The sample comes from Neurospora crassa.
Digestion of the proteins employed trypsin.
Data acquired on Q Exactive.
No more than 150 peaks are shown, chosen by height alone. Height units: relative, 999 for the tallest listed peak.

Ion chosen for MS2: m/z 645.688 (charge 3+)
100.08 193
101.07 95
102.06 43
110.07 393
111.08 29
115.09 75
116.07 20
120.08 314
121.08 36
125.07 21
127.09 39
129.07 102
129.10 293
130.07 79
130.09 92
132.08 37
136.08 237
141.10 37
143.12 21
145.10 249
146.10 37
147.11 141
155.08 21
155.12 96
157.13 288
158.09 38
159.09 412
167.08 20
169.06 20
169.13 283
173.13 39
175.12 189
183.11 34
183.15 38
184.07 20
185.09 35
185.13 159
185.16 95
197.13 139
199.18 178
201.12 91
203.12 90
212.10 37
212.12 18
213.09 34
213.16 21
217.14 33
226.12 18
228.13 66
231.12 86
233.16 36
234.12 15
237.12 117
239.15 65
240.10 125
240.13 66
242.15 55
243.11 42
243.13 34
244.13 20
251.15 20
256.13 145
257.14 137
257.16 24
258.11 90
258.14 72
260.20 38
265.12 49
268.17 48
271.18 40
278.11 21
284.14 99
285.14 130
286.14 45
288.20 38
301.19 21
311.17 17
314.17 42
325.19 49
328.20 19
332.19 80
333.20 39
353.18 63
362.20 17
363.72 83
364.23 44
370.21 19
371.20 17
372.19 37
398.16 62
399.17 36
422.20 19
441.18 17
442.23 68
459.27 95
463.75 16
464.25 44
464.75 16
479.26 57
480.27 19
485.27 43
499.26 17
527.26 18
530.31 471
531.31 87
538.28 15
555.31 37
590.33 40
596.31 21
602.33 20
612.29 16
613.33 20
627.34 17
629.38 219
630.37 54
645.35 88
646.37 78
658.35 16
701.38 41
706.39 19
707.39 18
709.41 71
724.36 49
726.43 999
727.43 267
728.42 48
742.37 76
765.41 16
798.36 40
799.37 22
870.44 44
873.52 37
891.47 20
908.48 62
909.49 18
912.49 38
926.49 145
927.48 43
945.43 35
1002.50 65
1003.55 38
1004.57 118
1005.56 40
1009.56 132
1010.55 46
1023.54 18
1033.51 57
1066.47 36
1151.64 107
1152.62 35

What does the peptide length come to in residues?
A total of 17 residues.

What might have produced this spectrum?
AIEQLQKDPWPVAGNLR [confident, 99%]

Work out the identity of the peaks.
Q immonium	101.07
E immonium	102.06
a2	157.13
y1-NH3	158.09
W immonium	159.09
y1	175.12
b2	185.13
int. VAG	228.13
int. AGN	243.11
int. PVA	268.17
y2-NH3	271.18
y2	288.20
b3	314.17
int. PVAG	325.19
int. IEQ-H2O	353.18
y7^2	363.72
int. QLQ	370.21
int. IEQ	371.20
int. QKD	372.19
int. DPW	399.17
b4	442.23
y4	459.27
b8^2	463.75
int. LQKD	485.27
int. KDPW	527.26
y5	530.31
y5 M+1	531.31
b5-NH3	538.28
b5	555.31
b10-H2O^2	596.31
y6	629.38
y7-NH3	709.41
y7	726.43
y7 M+1	727.43
b8-H2O	908.48
b8-H2O M+1	909.49
b8	926.49
y9	1009.56
b9	1023.54

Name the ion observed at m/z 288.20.
m/z 288.20 is due to y2, that is, the last 2 residues (LR), charge 1+.

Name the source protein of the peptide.
Protein transport protein sec23 (sec23-1, Q9C284), residues 247 to 263.